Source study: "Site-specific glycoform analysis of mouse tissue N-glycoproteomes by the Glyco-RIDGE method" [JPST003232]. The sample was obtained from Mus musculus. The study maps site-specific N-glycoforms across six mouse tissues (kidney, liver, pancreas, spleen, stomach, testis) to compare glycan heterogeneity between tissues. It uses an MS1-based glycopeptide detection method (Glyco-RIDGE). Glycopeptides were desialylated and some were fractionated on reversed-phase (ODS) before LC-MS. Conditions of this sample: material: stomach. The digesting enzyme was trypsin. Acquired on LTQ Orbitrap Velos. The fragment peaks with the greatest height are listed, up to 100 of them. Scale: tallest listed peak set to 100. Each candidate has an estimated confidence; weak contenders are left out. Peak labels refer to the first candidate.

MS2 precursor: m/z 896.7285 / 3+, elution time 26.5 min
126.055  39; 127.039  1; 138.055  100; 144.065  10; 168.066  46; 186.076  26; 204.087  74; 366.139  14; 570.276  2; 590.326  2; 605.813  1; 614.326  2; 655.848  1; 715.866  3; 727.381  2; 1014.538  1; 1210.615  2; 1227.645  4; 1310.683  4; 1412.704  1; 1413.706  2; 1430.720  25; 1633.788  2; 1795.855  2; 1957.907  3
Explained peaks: y5 (590.326), y6 +H (727.381), y9 +SSL (1014.538), oxonium HexNAc fragment (138.055), oxonium HexNAc fragment (144.065), oxonium HexNAc-2H2O (168.066), oxonium HexNAc-H2O (186.076), oxonium HexNAc (204.087), oxonium HexHexNAc (366.139), Y0++ (614.326), Y1++ (715.866), Y0 (1227.645), Y1 (1430.720), Y2 (1633.788), Y3 (1795.855), Y4 (1957.907)
Interpretation: VN(+1460.53)SSLHSQISR
Chance of being right: 90%
Mods: an N-glycan of composition HexNAc4Hex4 on N2 | Elemental formula: C106H178N22O58 | Theoretical neutral mass: 2687.1655 Da | Cleavages seen: 3 of 10 | Neutral mass: 2687.164 Da | Stretches of unproven order: V1-N2, S3-L5, S7-R11